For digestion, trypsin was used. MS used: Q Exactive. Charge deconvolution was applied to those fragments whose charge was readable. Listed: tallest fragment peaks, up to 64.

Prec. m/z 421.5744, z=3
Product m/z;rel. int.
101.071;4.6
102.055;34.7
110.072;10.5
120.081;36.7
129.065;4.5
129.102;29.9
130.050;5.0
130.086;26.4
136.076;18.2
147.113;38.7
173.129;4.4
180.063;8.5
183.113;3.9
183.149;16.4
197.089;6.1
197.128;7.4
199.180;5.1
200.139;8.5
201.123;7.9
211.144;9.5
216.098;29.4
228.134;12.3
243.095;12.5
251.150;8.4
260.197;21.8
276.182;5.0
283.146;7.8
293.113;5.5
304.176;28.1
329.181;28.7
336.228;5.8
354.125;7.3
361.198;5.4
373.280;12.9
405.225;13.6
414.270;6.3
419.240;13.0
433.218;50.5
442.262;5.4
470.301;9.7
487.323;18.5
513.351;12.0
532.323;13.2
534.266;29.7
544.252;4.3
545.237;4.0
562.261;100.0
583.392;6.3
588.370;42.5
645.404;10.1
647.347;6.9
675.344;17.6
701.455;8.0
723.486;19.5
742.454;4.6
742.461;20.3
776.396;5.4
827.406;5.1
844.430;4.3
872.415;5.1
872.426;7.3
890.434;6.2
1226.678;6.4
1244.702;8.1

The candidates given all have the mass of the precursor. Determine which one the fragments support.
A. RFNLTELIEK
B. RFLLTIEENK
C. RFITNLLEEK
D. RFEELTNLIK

D, RFEELTNLIK. Matching b and y ions: 2 for A, 2 for B, 2 for C and 12 for D.

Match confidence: near certain
Peaks accounted for:
562.261	b4
433.218	b3
588.370	y5
147.113	y1
120.081	imm F
102.055	imm E
129.102	y1-H2O
534.266	a4
216.098	int(TN)
329.181	int(LTN)
304.176	b2
130.086	y1-NH3
260.197	y2
487.323	y4
675.344	b5
405.225	a3
373.280	y3
228.134	int(NL)
470.301	y4-NH3
200.139	int(NL-CO)
701.455	y6
872.426	b7-H2O
647.347	a5
890.434	b7
776.396	b6
442.262	int(LTNL)
276.182	a2
544.252	b4-H2O
545.237	b4-NH3